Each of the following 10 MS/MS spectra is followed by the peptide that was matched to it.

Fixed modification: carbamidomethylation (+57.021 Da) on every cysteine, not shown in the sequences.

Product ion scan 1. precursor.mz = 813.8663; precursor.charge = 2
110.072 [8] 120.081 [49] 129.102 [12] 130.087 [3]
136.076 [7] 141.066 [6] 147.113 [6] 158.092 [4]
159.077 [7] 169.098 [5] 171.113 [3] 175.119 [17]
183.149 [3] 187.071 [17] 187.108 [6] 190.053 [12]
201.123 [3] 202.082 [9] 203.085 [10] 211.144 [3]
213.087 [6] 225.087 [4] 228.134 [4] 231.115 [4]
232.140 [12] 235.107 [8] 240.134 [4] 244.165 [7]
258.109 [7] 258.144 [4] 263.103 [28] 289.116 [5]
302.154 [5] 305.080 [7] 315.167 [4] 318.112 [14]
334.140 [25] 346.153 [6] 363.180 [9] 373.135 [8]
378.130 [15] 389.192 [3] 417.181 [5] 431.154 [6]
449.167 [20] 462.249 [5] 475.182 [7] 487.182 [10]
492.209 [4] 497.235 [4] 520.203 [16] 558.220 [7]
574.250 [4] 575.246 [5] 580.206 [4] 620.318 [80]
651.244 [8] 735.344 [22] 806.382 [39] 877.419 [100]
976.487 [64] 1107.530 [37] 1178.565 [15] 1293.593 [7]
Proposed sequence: ADFDAMVAADGTVMGR (near certain)
Annotated peaks: 175.119: y1, 232.140: y2, 363.180: y3, 462.249: y4, 620.318: y6, 735.344: y7, 806.382: y8, 877.419: y9, 976.487: y10, 1107.530: y11, 1178.565: y12, 1293.593: y13, 187.071: b2, 334.140: b3, 449.167: b4, 520.203: b5, 651.244: b6, 158.092: y1-17, 346.153: y3-17, 431.154: b4-18, 159.077: a2, 492.209: a5, 171.113: int VA, 201.123: int TV, 203.085: int AM, 231.115: int MV, 235.107: int DF-28, 240.134: int GTV-18, 258.109: int AAD, 258.144: int GTV, 263.103: int DF, 302.154: int AMV, 318.112: int DAM, 378.130: int DFD, 417.181: int DAMV, 120.081: Imm-F

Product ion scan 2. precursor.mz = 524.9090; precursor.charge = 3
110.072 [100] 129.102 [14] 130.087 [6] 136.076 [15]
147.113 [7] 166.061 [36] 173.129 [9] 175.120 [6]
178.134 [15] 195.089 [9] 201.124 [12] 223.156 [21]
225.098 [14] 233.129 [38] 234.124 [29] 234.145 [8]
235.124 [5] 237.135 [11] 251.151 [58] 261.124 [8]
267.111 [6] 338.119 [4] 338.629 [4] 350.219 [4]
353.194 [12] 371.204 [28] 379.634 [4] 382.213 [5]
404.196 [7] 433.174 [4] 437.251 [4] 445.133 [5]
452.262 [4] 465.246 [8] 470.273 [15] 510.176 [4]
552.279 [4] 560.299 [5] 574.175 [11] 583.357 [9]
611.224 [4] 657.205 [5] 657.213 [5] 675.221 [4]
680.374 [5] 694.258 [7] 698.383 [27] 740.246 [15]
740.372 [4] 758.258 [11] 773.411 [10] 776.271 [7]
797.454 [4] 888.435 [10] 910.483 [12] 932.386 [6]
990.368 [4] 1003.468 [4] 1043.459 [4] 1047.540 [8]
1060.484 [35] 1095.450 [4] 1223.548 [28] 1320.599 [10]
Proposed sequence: M(ox)CHETTVDIVHSK (near certain)
Annotated peaks: 147.113: y1, 234.145: y2, 371.204: y3, 470.273: y4, 583.357: y5, 698.383: y6, 797.454: y7, 445.133: b3, 574.175: b4, 675.221: b5, 338.119: b5(2+), 776.271: b6, 990.368: b8, 129.102: y1-18, 130.087: y1-17, 353.194: y3-18, 452.262: y4-18, 680.374: y6-18, 510.176: b4-64, 611.224: b5-64, 657.213: b5-18, 758.258: b6-18, 379.634: b6-18(2+), 350.219: int IVH, 437.251: int IVHS, 465.246: int DIVH, 110.072: Imm-H

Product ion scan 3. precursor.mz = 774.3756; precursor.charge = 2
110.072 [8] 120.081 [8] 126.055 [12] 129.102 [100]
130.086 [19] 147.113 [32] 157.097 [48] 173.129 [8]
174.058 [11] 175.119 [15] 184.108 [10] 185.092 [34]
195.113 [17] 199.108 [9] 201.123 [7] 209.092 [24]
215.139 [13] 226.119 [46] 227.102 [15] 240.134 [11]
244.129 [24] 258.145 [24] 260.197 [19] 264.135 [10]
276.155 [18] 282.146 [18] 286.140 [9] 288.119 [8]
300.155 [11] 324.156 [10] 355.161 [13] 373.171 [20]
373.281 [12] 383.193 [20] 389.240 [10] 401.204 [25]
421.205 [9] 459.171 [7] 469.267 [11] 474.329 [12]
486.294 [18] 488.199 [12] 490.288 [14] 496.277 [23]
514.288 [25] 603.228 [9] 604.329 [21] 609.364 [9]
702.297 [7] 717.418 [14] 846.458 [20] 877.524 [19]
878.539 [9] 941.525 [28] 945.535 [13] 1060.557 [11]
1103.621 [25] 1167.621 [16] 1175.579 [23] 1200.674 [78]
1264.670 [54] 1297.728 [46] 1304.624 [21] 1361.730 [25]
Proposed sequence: DKEDDVEINTLEK (near certain)
Annotated peaks: 147.113: y1, 276.155: y2, 389.240: y3, 490.288: y4, 604.329: y5, 717.418: y6, 846.458: y7, 945.535: y8, 1060.557: y9, 1175.579: y10, 1304.624: y11, 244.129: b2, 373.171: b3, 488.199: b4, 603.228: b5, 702.297: b6, 129.102: y1-18, 130.086: y1-17, 258.145: y2-18, 226.119: b2-18, 227.102: b2-17, 355.161: b3-18, 459.171: int EDDV

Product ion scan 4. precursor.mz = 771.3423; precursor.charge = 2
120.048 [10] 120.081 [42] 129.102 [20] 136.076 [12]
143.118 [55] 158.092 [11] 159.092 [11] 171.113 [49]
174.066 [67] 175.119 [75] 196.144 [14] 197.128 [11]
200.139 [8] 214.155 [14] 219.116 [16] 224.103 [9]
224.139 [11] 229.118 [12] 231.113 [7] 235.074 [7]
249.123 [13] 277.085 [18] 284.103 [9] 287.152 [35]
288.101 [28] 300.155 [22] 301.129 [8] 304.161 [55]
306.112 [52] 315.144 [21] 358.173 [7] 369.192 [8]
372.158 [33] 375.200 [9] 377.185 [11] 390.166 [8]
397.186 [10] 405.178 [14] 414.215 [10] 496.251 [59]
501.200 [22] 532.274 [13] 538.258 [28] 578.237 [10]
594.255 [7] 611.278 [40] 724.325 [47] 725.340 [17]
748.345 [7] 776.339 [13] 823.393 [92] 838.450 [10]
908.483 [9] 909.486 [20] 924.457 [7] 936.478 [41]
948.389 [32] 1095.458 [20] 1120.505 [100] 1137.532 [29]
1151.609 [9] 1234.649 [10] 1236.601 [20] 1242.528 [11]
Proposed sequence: AVEFFGDEDLDER (near certain)
Annotated peaks: 175.119: y1, 304.161: y2, 532.274: y4, 776.339: y6, 948.389: y8, 1095.458: y9, 1242.528: y10, 171.113: b2, 300.155: b3, 158.092: y1-17, 143.118: a2, 120.081: Imm-F

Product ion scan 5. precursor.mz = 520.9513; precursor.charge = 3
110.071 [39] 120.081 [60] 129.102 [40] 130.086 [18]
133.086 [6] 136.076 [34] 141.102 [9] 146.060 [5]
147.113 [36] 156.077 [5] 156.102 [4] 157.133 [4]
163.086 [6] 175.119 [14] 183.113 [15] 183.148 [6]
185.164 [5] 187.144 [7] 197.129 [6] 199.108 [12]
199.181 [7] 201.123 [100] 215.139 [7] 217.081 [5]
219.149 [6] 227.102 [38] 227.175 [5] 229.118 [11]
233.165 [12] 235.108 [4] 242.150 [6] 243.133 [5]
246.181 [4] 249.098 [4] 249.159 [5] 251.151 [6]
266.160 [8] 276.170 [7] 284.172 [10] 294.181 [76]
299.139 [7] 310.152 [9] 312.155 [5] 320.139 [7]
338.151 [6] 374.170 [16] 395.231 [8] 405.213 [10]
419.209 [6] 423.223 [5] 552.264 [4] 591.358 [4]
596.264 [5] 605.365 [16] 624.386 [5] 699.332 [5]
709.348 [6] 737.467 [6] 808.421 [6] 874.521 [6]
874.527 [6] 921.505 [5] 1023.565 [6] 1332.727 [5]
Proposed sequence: DLDTLEHLVLQHK (near certain)
Annotated peaks: 147.113: y1, 284.172: y2, 624.386: y5, 737.467: y6, 874.527: y7, 1332.727: y11, 229.118: b2, 129.102: y1-18, 130.086: y1-17, 266.160: y2-18, 201.123: a2, 110.071: Imm-H

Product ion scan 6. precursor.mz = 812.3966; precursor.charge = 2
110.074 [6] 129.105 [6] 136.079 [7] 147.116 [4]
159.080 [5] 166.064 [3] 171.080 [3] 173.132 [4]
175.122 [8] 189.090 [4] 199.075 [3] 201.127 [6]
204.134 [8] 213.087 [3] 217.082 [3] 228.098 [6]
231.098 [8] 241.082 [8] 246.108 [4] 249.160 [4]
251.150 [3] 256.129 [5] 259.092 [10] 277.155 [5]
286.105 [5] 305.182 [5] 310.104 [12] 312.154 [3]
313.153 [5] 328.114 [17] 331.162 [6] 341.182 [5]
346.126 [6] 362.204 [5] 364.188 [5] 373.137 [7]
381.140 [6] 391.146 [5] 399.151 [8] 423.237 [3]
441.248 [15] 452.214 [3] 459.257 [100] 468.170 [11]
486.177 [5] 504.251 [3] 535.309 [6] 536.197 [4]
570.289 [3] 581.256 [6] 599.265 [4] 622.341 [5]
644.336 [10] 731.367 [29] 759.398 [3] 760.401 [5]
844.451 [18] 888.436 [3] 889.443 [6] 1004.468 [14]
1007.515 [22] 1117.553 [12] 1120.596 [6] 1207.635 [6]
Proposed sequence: EESASLYISGQPGTGK (near certain)
Annotated peaks: 204.134: y2, 305.182: y3, 362.204: y4, 459.257: y5, 644.336: y7, 731.367: y8, 844.451: y9, 1007.515: y10, 1120.596: y11, 1207.635: y12, 259.092: b2, 346.126: b3, 441.248: y5-18, 570.289: y6-17, 241.082: b2-18, 328.114: b3-18, 399.151: b4-18, 599.265: b6-18, 231.098: a2, 217.082: int ES, 228.098: int SAS-18, 246.108: int SAS, 249.160: int LY-28, 256.129: int PGT, 277.155: int LY, 364.188: int SLY

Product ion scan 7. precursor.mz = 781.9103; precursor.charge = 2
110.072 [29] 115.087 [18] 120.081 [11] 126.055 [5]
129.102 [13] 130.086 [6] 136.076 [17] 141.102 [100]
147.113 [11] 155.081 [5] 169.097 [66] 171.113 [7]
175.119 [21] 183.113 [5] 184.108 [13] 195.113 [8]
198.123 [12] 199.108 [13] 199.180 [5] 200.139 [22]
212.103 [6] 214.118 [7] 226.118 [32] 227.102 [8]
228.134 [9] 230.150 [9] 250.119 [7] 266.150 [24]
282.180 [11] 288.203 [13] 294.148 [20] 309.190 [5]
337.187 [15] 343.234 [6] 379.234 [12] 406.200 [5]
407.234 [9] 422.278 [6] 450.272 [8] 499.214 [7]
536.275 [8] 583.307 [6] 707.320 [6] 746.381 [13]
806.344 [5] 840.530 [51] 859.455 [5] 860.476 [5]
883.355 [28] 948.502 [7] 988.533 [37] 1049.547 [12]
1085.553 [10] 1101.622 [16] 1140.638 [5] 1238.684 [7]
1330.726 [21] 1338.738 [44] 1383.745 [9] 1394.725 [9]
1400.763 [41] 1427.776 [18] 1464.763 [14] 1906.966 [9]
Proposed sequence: APPALTAEYLEIM(ox)K (near certain)
Annotated peaks: 147.113: y1, 294.148: y2, 407.234: y3, 536.275: y4, 1394.725: y12, 169.097: b2, 266.150: b3, 337.187: b4, 450.272: b5, 129.102: y1-18, 130.086: y1-17, 230.150: y2-64, 343.234: y3-64, 948.502: y8-64, 1049.547: y9-64, 1330.726: y12-64, 1427.776: y13-64, 141.102: a2, 309.190: a4, 422.278: a5, 282.180: int PAL, 379.234: int PPAL, 406.200: int EYL, 583.307: int PALTAE, 136.076: Imm-Y

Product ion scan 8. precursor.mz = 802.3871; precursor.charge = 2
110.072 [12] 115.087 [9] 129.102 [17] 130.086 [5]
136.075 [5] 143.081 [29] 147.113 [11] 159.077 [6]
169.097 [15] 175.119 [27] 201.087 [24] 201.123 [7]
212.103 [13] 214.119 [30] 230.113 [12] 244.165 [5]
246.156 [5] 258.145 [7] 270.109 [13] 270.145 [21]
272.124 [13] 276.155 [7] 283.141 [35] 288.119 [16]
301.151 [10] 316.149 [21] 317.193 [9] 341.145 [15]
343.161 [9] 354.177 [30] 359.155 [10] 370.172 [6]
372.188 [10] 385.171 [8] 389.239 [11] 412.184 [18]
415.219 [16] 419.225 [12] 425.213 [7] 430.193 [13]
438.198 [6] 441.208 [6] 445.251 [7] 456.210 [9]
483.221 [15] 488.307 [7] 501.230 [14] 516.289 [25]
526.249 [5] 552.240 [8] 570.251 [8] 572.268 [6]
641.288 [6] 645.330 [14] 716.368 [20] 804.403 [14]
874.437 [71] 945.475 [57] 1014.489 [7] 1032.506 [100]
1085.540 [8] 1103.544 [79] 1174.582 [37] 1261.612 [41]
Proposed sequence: AAAESAASAASAEAQAAR (near certain)
Annotated peaks: 175.119: y1, 246.156: y2, 317.193: y3, 445.251: y4, 516.289: y5, 645.330: y6, 716.368: y7, 874.437: y9, 945.475: y10, 1032.506: y11, 1103.544: y12, 1174.582: y13, 1261.612: y14, 143.081: b2, 214.119: b3, 343.161: b4, 430.193: b5, 501.230: b6, 572.268: b7, 1014.489: y11-18, 1085.540: y12-18, 412.184: b5-18, 483.221: b6-18, 641.288: b8-18, 115.087: a2, 159.077: int SA, 201.087: int AE, 212.103: int SAA-18, 230.113: int SAA, 270.109: int AES-18, 272.124: int AAE, 288.119: int AES, 301.151: int AASA, 359.155: int AAES

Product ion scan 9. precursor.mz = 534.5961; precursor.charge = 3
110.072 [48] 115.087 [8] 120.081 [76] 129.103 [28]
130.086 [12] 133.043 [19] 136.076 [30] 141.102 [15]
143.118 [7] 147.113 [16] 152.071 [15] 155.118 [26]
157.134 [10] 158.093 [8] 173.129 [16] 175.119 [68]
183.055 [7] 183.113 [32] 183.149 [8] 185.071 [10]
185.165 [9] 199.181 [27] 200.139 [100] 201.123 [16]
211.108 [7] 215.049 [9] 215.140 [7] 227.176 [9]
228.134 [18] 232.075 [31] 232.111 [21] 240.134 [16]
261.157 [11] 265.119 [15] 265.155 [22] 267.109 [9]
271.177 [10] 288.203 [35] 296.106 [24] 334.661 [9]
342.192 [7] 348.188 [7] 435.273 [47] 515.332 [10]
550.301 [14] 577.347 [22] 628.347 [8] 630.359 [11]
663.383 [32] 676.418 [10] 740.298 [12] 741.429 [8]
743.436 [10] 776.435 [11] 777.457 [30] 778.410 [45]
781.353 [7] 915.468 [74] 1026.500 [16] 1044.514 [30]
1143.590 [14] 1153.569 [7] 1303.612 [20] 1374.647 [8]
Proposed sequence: NLACVEHDLDFLR (near certain)
Annotated peaks: 175.119: y1, 288.203: y2, 435.273: y3, 550.301: y4, 663.383: y5, 778.410: y6, 915.468: y7, 1044.514: y8, 1143.590: y9, 1303.612: y10, 1374.647: y11, 228.134: b2, 158.093: y1-17, 1026.500: y8-18, 211.108: b2-17, 200.139: a2, 271.177: a3, 232.075: int AC, 267.109: int EH, 110.072: Imm-H, 120.081: Imm-F, 133.043: Imm-C(cam)

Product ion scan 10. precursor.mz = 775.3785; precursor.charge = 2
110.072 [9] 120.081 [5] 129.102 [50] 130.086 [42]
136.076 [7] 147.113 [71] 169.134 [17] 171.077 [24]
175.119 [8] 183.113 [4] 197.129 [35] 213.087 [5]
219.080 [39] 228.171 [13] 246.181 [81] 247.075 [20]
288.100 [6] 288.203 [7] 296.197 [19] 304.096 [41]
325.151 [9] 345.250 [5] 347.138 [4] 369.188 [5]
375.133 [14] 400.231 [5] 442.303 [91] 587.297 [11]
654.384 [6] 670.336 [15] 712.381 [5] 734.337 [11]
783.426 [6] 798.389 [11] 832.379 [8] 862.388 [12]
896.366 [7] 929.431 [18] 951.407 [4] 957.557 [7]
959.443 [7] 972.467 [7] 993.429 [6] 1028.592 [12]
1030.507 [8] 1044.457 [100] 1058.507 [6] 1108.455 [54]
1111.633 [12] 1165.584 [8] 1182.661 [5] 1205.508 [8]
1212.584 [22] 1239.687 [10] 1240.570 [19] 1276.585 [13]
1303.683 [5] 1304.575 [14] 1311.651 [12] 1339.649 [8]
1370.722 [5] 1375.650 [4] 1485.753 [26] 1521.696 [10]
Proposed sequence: DMGAM(ox)AFRPDPVVK (near certain)
Annotated peaks: 147.113: y1, 246.181: y2, 345.250: y3, 442.303: y4, 654.384: y6, 957.557: y8, 1028.592: y9, 1303.683: y12, 247.075: b2, 304.096: b3, 375.133: b4, 993.429: b9, 1108.455: b10, 1205.508: b11, 1304.575: b12, 129.102: y1-18, 130.086: y1-17, 228.171: y2-18, 1111.633: y10-64, 1182.661: y11-64, 1239.687: y12-64, 1370.722: y13-64, 832.379: b8-64, 929.431: b9-64, 1044.457: b10-64, 1339.649: b13-64, 219.080: a2, 347.138: a4, 1276.585: a12, 169.134: int PV-28, 197.129: int PV, 213.087: int PD, 296.197: int PVV, 369.188: int RPD, 120.081: Imm-F

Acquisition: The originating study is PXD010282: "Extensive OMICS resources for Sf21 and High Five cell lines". Organisms in this study: Spodoptera frugiperda and Trichoplusia ni. Protease for the digest: trypsin. Processing: isotope clusters collapsed and converted to charge 1; other peaks left as measured.